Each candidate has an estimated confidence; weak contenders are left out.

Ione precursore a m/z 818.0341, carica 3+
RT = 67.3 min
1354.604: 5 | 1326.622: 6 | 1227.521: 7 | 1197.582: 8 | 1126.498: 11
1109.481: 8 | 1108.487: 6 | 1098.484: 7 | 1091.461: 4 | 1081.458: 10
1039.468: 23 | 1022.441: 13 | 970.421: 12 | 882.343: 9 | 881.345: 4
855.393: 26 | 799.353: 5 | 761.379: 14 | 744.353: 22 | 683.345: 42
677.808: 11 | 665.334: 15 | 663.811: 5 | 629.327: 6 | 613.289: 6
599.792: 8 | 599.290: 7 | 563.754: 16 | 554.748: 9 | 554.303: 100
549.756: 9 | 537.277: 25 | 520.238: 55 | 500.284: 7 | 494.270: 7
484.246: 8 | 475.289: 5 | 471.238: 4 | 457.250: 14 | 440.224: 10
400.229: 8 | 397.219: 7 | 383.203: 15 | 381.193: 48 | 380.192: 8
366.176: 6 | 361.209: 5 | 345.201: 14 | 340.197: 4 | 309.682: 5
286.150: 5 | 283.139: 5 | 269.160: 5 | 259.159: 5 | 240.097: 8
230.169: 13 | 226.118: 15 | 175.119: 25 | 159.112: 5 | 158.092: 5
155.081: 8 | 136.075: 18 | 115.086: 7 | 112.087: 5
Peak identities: 112.087 is immonium R-NH3, 136.075 is immonium Y, 155.081 is internal PG, 158.092 is y1-NH3, 175.119 is y1, 226.118 is internal PQ, 230.169 is intact tag, 259.159 is b2++, 283.139 is internal GPQ, 286.150 is y2-NH3, 361.209 is b1, 380.192 is internal PGPQ, 381.193 is b4++, 383.203 is y3-NH3, 400.229 is y3, 440.224 is y4-NH3, 457.250 is y4, 500.284 is b2-NH3, 520.238 is b6++, 537.277 is y5-NH3, 554.303 is y5, 554.748 is b7-H2O++, 563.754 is b7++, 613.289 is b8++, 629.327 is b3-NH3, 665.334 is y6-H2O, 677.808 is b9++, 683.345 is y6, 744.353 is b4-NH3, 761.379 is b4, 799.353 is b11++, 855.393 is y8, 970.421 is y9, 1022.441 is b6-NH3, 1039.468 is b6, 1081.458 is y10-NH3, 1098.484 is y10, 1108.487 is b7-H2O, 1109.481 is b7-NH3, 1126.498 is b7, 1227.521 is y11, 1326.622 is a9, 1354.604 is b9
Candidate peptides:
1. [+229.1629]-MREDYDSVEQDGDEPGPQR [confident, 99%]
Mods: a TMT 6/10/11-plex tag on the N-terminus
Precursor error: -0.3 ppm
Explained intensity: 83%
From protein: RNA-binding protein 8A (RBM8A, Q9Y5S9)
Protein's organism: Homo sapiens
Observed mass: 2451.080 Da
Stretches of unproven order: E3-D4, Y5-D6, G12-D13, P17-Q18

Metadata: This one is from Homo sapiens. Conditions of this sample: strain: KKU-100; material: biliary tract cancer cells; extract: whole proteome. Digestion: trypsin. MS/MS acquired on Q Exactive.